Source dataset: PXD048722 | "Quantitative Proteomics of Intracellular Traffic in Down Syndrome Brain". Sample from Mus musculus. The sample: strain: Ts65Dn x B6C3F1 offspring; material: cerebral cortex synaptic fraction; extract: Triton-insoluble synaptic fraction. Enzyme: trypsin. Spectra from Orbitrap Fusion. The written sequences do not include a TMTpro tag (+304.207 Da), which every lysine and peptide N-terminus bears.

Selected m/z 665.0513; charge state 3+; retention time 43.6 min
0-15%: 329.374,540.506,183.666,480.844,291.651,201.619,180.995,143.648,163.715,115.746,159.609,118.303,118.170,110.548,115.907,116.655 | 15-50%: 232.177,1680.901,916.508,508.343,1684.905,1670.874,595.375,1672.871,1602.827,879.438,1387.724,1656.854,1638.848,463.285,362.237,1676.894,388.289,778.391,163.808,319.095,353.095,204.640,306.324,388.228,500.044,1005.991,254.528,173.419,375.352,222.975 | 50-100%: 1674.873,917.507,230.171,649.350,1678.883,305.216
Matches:
* GTADETSKSGK | 0.99
Mods: only the fixed ones; Share of listed intensity explained: 20%; Source protein: AP-2 complex subunit mu (Ap2m1, P84091); Position in protein: 228-238; Protein's organism: Mus musculus; Precursor neutral mass: 1992.132 Da; Order taken from the database: A3-D4, S7-K8, G10-K11
Peak identities:
305.216	tag ion
362.237	b1
463.285	b2
508.343	y2
595.375	y3
649.350	b4
778.391	b5
879.438	b6